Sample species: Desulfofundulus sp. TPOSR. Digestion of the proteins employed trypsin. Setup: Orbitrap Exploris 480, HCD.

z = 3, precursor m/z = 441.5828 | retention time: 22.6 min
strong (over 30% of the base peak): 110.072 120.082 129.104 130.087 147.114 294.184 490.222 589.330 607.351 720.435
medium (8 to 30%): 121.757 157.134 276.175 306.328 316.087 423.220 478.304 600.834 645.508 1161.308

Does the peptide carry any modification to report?
No, none to report.

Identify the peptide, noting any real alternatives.
* NTHHIIEAIFK - 99%

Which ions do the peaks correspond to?
immonium H	110.072
immonium F	120.082
y(1)-18	129.104
y(1)-17	130.087
y(1)	147.114
y(2)-18	276.175
y(2)	294.184
b(7)^2	423.220
y(4)	478.304
b(4)	490.222
y(5)	607.351
y(6)	720.435